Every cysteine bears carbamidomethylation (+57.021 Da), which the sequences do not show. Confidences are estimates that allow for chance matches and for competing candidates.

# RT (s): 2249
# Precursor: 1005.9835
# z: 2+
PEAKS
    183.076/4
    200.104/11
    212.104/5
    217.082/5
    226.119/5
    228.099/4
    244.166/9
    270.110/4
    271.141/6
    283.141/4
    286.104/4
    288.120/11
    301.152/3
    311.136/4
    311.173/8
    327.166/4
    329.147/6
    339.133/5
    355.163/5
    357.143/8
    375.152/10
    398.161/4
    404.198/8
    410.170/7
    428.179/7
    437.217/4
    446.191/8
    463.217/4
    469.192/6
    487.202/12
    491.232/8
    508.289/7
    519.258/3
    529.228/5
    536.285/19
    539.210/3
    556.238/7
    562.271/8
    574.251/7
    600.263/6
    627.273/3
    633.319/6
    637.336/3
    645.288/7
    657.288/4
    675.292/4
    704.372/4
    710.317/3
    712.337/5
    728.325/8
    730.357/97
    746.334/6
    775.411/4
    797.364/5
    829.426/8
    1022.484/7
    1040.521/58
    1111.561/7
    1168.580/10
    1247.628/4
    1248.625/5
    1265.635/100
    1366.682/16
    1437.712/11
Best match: ASSEAQATPGAPNVPAASCPK - 0.99
Mods: only the fixed ones | Formula: C83H135N25O31S | Calculated mass: 2009.9477 Da | Error: +2.4 ppm | Intensity explained: 84% | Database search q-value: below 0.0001 | Protein match: Procollagen C-endopeptidase enhancer 1 (PCOLCE, A0A6J2EF69) | Measured neutral mass: 2009.952 Da
Matched peaks: 200.104 internal-AQ, 212.104 internal-PN, 217.082 internal-SE, 226.119 internal-PGA, 228.099 b3-H2O, 244.166 y2, 270.110 internal-SEA-H2O, 271.141 internal-AQA, 283.141 internal-APN, 288.120 internal-SEA, 301.152 internal-QAT, 311.136 internal-EAQ-H2O, 311.173 internal-PNV, 327.166 internal-ATPG, 329.147 internal-EAQ, 357.143 b4-H2O, 375.152 b4, 404.198 y3, 428.179 b5-H2O, 437.217 internal-PGAPN, 446.191 b5, 487.202 internal-PAASC, 491.232 y4, 536.285 internal-PGAPNV, 556.238 b6-H2O, 562.271 y5, 574.251 b6, 627.273 b7-H2O, 633.319 y13^2+, 645.288 b7, 728.325 b8-H2O, 730.357 y7, 746.334 b8, 829.426 y8, 1040.521 y10, 1111.561 y11, 1168.580 y12, 1247.628 y13-H2O, 1248.625 y13-H2O iso1, 1265.635 y13, 1366.682 y14, 1437.712 y15

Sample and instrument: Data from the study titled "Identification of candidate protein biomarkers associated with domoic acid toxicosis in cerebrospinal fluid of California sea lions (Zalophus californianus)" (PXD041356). The biological material was derived from Zalophus californianus. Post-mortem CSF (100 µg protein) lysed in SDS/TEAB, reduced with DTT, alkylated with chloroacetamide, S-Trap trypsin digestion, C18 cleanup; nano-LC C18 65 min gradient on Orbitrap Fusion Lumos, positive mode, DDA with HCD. The sample: material: cerebrospinal fluid; setting: stranded animals in rehabilitation, collected post-mortem. The digesting enzyme was trypsin. What were the spectra measured on? Orbitrap Fusion Lumos.